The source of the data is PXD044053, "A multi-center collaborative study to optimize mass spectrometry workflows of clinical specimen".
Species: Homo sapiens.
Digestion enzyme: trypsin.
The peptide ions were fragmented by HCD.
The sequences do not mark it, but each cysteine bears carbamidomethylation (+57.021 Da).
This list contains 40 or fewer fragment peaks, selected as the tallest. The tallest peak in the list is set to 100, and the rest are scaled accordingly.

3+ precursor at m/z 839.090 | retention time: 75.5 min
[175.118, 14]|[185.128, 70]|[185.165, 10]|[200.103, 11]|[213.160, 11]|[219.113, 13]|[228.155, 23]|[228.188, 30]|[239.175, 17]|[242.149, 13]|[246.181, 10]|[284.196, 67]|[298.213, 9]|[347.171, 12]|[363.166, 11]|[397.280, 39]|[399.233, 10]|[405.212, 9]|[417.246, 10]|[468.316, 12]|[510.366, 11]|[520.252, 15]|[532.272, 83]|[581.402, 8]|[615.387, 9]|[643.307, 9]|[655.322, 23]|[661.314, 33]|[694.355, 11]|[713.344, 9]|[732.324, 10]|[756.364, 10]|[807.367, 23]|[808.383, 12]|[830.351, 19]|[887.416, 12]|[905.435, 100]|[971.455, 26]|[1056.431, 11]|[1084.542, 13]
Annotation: 175.118: y1 +R | 655.322: y5 | 756.364: y6 +T | 971.455: y8 +SQ | 1084.542: y9 +L | 242.149: b2 +LQ
Peptide: LQADWVLEIDTFLSQTPYGYR
Match confidence: fairly confident
Modified residues: none; Calculated mass: 2514.2431 Da; Backbone bonds with an ion: 6 of 20; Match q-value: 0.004; Protein match: Glutaminyl-peptide cyclotransferase (QPCT, Q16769); Residues whose order the peaks leave open: L1-Q2, A3-F12, S14-Q15, P17-Y20